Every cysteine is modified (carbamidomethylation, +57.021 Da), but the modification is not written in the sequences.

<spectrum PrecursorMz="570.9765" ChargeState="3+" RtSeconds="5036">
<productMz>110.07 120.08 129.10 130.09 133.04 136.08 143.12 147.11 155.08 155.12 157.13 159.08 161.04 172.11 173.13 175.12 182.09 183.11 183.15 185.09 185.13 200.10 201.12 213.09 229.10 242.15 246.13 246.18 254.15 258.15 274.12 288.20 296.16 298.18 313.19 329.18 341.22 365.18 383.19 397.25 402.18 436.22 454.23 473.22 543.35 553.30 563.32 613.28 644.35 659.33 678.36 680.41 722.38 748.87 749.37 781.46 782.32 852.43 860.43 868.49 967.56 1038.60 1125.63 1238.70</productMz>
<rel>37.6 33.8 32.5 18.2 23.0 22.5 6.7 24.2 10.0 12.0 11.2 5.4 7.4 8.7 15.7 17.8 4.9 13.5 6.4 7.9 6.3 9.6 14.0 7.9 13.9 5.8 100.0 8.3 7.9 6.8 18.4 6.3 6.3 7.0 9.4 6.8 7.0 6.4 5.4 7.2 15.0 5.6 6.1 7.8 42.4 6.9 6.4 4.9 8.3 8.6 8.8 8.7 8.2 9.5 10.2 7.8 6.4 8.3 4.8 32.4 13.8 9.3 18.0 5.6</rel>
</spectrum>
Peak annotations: [(147.11, "y1"), (246.18, "y2"), (543.35, "y5"), (680.41, "y6"), (781.46, "y7"), (868.49, "y8"), (967.56, "y9"), (1038.60, "y10"), (1125.63, "y11"), (563.32, "y11^2"), (1238.70, "y12"), (274.12, "b2"), (402.18, "b3"), (473.22, "b4"), (129.10, "y1-H2O"), (130.09, "y1-NH3"), (133.04, "a1"), (246.13, "a2"), (157.13, "int(AL-CO)"), (159.08, "int(SA)"), (172.11, "int(QA-CO)"), (173.13, "int(LS-CO)"), (183.11, "int(LS-H2O)"), (185.09, "int(PS)"), (185.13, "int(AL)"), (200.10, "int(QA)"), (201.12, "int(LS)"), (242.15, "int(LQ)"), (258.15, "int(SAV)"), (298.18, "int(PSI)"), (313.19, "int(LQA)"), (110.07, "imm H")]
Best match: CLQALSAVSTHPSIVK
Assignment confidence: 0.99
Alternative assignments: nothing close
Backbone bonds with an ion: 12 of 15
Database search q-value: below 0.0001
Measured neutral mass: 1709.908 Da
Order taken from the database: C1-L2, P12-I14

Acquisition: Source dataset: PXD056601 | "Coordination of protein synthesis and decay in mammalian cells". Sample origin: Mus musculus. Digestion protease: trypsin. How were the spectra acquired? On Orbitrap Exploris 480, using HCD.